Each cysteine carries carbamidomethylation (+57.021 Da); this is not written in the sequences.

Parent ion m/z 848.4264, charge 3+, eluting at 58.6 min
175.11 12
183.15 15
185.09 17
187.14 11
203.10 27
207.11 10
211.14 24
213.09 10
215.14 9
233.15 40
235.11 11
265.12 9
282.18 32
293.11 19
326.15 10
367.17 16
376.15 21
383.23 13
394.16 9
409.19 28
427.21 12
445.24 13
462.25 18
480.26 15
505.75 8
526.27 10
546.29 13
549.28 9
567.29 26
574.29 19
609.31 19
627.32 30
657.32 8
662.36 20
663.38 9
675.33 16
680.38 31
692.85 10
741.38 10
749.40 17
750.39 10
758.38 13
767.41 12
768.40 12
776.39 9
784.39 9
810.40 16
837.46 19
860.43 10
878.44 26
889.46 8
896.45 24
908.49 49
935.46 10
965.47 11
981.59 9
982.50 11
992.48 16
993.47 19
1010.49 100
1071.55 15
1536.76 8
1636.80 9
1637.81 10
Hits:
- GAHTLSLSENPPMTVTPLAYETTI (good, 90%)
Precursor error: -2.0 ppm
Bonds covered: 9 of 23
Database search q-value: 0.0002
From protein: 60S ribosomal protein L21-A (FUG_LOCUS251698, A0A2H3H4E2)
Organism: Gibberella zeae
Observed mass: 2542.257 Da
Interpreted peaks:
175.11	internal TT-28
183.15	internal PL-28
185.09	internal TT-18
203.10	internal TT
207.11	internal AY-28
211.14	internal PL
215.14	y2-18
233.15	y2
235.11	internal AY
265.12	internal YE-28
282.18	internal PLA
293.11	internal YE
326.15	internal PPM
367.17	b4
376.15	internal YET-18
383.23	internal TPLA
394.16	internal YET
445.24	internal PLAY
462.25	b5-18
480.26	b5
505.75	b10(2+)
526.27	internal PPMTV
549.28	b6-18
567.29	b6
574.29	internal PLAYE
627.32	internal PPMTVT
662.36	b7-18
675.33	internal PLAYET
680.38	b7
749.40	b8-18
767.41	b8
810.40	b16-17(2+)
878.44	b9-18
889.46	y8-18
896.45	b9
982.50	a10
992.48	b10-18
993.47	b10-17
1010.49	b10
1636.80	b16
1637.81	b16 13C

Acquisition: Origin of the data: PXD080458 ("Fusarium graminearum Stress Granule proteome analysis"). Taxonomy: Fusarium graminearum. Conditions of this sample: extract: stress granule-enriched fraction. Digestion: trypsin. Acquisition was done on Q Exactive.